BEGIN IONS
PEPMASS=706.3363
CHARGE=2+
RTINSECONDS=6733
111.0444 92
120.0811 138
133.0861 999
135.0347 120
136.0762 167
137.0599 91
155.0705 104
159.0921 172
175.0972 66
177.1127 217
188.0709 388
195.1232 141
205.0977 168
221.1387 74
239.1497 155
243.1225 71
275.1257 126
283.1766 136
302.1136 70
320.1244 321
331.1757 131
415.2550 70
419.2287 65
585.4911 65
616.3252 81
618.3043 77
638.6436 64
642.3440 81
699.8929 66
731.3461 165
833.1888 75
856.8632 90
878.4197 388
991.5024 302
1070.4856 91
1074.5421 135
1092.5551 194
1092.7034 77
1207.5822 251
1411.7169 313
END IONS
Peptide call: HHIVEDFLTDW
Est. probability: 0.99
Cleavages seen: 7 of 10; Protein match: FAD-dependent oxidoreductase domain-containing protein 2 (FOXRED2, Q8IWF2); Location: 561-571; Organism: Homo sapiens; Order taken from the database: I3-E5
Matched peaks: y_1 = 205.0977; y_2 = 320.1244; b_2 = 275.1257; b_5 = 616.3252; b_6 = 731.3461; b_7 = 878.4197; b_8 = 991.5024; b_9 = 1092.5551; b_10 = 1207.5822; y_2-H2O = 302.1136; b_9-H2O = 1074.5421; imm F = 120.0811; imm W = 159.0921

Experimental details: Derived from Homo sapiens. Conditions of this sample: material: primary tumor tissue (colon); clinical group: colorectal adenocarcinoma; extract: HLA class I peptides (W6/32 immunoprecipitation). Take into account that no protease digestion was applied to these peptides. The instrument was Orbitrap Ascend.